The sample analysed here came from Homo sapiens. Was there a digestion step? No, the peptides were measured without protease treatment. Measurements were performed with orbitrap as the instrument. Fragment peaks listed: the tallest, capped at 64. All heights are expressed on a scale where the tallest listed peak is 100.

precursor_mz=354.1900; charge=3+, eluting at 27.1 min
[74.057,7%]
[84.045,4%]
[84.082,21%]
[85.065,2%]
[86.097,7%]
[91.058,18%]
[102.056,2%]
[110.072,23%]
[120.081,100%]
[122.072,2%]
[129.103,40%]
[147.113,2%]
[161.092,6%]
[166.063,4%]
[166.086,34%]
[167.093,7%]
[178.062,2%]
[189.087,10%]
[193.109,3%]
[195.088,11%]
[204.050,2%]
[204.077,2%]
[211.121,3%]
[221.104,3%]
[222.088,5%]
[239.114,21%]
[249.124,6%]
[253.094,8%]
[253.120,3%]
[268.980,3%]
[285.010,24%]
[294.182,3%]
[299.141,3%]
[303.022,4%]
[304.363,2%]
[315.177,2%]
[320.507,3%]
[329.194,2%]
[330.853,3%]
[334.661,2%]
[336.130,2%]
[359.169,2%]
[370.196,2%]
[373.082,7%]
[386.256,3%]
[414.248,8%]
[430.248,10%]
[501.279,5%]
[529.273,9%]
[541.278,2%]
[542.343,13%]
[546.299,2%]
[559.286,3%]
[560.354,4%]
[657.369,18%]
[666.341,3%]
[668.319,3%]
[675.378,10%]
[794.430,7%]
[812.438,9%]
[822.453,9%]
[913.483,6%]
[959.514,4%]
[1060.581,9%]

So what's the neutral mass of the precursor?
Result 1059.548 Da; calc: (m/z − 1.00728) × 3.

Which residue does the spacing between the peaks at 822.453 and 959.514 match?
Observed difference: 137.061. Matching residue: histidine (H). Residue mass: 137.059.

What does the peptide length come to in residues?
It contains 9 residues.

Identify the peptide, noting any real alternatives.
1. THDSRAVKF (99%)

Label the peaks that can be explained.
84.082: immonium K-NH3; 110.072: immonium H; 120.081: immonium F; 166.086: y1; 211.121: a2; 221.104: b2-H2O; 239.114: b2; 294.182: y2; 299.141: b5^2; 315.177: internal SRA; 320.507: y8^3; 334.661: b6^2; 336.130: b3-H2O; 359.169: internal DSR; 414.248: internal SRAV; 668.319: b6; 822.453: y7; 959.514: y8